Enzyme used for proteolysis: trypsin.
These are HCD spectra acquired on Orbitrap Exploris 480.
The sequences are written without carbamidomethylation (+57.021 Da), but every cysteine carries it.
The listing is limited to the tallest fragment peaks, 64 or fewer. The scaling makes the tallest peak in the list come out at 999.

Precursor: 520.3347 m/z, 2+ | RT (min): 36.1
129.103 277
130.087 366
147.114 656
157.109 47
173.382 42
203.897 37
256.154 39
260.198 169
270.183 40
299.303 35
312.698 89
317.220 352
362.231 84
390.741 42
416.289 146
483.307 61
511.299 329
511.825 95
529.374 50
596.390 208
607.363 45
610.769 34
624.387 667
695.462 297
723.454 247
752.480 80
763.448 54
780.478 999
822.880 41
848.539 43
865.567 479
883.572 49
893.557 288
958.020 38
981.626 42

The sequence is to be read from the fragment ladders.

The precursor ion (m/z 520.3347, charge 2+) has a neutral mass of 1038.655 Da.

Start at 19.018 (water plus a proton) and follow the y series from the C-terminus:
y1 147.114: +128.096 = K
y2 260.198: +113.084 = L/I
y3 317.220: +57.022 = G
y4 416.289: +99.069 = V
y5 529.374: +113.085 = L/I
y? 883.572: +354.198 = a gap, not read here
Difference between MH+ and the last y ion: 156.09 = R

b series, reading in from the N-terminus, initial value a proton (1.007):
b? 511.299: +510.292 = a gap, not read here
b? 624.387: +113.088 = L/I
b? 723.454: +99.067 = V
b? 780.478: +57.024 = G
b? 893.557: +113.079 = L/I
From the last b ion to the whole peptide (MH+ - H2O): 128.09 = K

What the steps support is R{354.198}LVGLK; they leave the rest open. Any L could be I.

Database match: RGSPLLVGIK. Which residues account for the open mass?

354.198 Da is GSPL, whose residues add up to 354.190.
Calculated mass 1038.655 Da; observed 1038.655 Da.

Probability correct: 0.99
Explained peaks:
m/z 129.103: y1-H2O
m/z 130.087: y1-NH3
m/z 147.114: y1
m/z 256.154: b5(2+)
m/z 260.198: y2
m/z 270.183: int(LVG)
m/z 312.698: b6(2+)
m/z 317.220: y3
m/z 362.231: b7(2+)
m/z 390.741: b8(2+)
m/z 416.289: y4
m/z 483.307: a5
m/z 511.299: b5
m/z 511.825: precursor-NH3(2+)
m/z 529.374: y5
m/z 596.390: a6
m/z 607.363: b6-NH3
m/z 624.387: b6
m/z 695.462: a7
m/z 723.454: b7
m/z 752.480: a8
m/z 763.448: b8-NH3
m/z 780.478: b8
m/z 865.567: a9
m/z 883.572: y9
m/z 893.557: b9